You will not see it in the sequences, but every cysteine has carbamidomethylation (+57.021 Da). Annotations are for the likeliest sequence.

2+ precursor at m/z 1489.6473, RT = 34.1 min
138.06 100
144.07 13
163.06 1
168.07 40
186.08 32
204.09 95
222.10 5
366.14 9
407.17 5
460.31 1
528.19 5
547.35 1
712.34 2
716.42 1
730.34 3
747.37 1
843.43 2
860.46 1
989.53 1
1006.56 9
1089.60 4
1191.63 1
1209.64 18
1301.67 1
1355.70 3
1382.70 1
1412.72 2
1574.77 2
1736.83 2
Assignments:
460.31 y4
547.35 y5 +S
747.37 b7
860.46 b8 +L
730.34 b7-NH3
843.43 b8-NH3
138.06 HexNAc fragment
144.07 HexNAc fragment
168.07 HexNAc-2H2O
186.08 HexNAc-H2O
204.09 HexNAc
366.14 HexHexNAc
528.19 Hex2HexNAc
1006.56 Y0
1209.64 Y1
1355.70 Y1+Fuc
1412.72 Y2
1574.77 Y3
1736.83 Y4
Proposed peptide: MLN(HexNAc5Hex5Fuc1)TSSLLK
Certainty: 90%
Competing matches: none in contention
Intensity explained: 94%; Backbone bonds with an ion: 4 of 8; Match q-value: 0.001; Taxon: Equus caballus; Measured neutral mass: 2977.280 Da

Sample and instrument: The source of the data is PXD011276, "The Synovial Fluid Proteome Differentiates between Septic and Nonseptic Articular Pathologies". Species: Equus caballus. The sample: material: synovial fluid; health: osteochondrosis; extract: ProteoMiner low-abundance protein enrichment, on-bead tryptic digest. Enzymatic digestion was performed using trypsin. MS used: Q Exactive.